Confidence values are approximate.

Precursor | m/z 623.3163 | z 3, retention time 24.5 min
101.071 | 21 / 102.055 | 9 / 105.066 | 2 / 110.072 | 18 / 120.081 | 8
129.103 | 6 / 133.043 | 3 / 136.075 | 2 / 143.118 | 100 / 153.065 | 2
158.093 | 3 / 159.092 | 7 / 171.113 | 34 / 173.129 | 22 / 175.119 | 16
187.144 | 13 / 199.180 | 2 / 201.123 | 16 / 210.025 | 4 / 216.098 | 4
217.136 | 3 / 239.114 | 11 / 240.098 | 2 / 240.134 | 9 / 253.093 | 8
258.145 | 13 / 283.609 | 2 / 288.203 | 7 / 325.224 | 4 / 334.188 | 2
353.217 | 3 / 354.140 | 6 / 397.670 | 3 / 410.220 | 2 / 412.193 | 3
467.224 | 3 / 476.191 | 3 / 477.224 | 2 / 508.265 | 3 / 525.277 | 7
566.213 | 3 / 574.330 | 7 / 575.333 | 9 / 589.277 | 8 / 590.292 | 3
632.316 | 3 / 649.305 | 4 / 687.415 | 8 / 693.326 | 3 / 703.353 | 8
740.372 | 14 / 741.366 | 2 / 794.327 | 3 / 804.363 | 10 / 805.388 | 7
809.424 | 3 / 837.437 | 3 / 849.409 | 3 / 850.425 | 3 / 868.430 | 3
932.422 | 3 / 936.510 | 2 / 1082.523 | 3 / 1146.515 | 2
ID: GLSILTHDVQSQLN[Ammonia-loss]M[Oxidation]GR
Match probability: 70%
Also possible: -
Matched peaks:
175.119	y1
476.191	y4
589.277	y5
804.363	y7
932.422	y8
1146.515	y10
849.409	y15^2
171.113	b2
258.145	b3
837.437	b8
936.510	b9
158.093	y1-NH3
412.193	y4-CH4SO
525.277	y5-CH4SO
868.430	y8-CH4SO
1082.523	y10-CH4SO
240.134	b3-H2O
353.217	b4-H2O
410.220	b8-H2O^2
143.118	a2
173.129	LS-CO internal
201.123	LS internal
216.098	QS internal
239.114	TH internal
253.093	HD internal
354.140	THD internal
467.224	LTHD internal
101.071	Q immonium
110.072	H immonium

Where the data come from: Source species: Homo sapiens. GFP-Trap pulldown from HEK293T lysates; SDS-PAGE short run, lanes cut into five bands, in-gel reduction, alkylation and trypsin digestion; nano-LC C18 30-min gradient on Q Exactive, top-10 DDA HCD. The sample: strain: HEK293T; material: cell lysate; genotype: transient expression of GFP-TLNRD1; treatment: GFP-TLNRD1 bait; medium: DMEM with 10% fetal bovine serum; extract: GFP-Trap pulldown. The digestion used trypsin. The peptide ions were fragmented by HCD; the mass spectrometer was Orbitrap Fusion Lumos.